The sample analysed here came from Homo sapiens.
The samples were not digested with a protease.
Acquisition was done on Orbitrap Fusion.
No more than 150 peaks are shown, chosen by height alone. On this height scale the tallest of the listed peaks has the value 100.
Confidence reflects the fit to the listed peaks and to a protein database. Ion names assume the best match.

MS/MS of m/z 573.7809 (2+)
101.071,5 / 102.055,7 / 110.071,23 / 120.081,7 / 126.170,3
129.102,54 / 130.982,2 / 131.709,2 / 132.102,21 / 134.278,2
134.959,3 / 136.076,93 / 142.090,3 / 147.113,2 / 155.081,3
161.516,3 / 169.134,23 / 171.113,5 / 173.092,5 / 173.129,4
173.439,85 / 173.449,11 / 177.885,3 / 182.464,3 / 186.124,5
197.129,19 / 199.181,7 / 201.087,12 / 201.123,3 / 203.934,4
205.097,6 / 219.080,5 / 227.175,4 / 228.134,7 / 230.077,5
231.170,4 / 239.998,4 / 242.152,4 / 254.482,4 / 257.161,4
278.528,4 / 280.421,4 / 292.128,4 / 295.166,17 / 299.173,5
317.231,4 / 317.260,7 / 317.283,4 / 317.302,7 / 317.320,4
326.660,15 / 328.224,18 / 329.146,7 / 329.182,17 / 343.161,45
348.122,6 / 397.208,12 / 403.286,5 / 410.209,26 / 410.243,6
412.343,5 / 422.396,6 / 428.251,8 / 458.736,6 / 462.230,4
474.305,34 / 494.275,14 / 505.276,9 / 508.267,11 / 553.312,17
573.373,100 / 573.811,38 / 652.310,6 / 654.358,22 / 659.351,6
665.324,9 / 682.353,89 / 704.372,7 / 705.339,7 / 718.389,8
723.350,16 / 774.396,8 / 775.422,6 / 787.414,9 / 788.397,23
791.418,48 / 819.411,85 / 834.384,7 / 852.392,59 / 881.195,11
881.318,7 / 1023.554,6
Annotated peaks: 132.102 y1+ +L, 295.166 y2+ +Y, 505.276 b4+, 652.310 b5+ +M[+15.9949], 326.660 b5++, 723.350 b6+ +A, 852.392 b7+ +E, 659.351 b6-CH4SO+, 705.339 b6-H2O+, 788.397 b7-CH4SO+, 834.384 b7-H2O+, 348.122 internal M[+15.9949]AE, 101.071 Imm-Q, 102.055 Imm-E, 120.081 Imm-F, 136.076 Imm-Y
Possible peptides:
1. KTFQM[+15.9949]AEYL | 99%
PTMs: oxidation on M5
Chemical formula: C52H79N11O16S
Calculated monoisotopic mass: 1145.5427 Da
Error: +4.0 ppm
Explained intensity: 22%
Backbone bonds with an ion: 5 of 8
Organism: Homo sapiens
Measured neutral mass: 1145.547 Da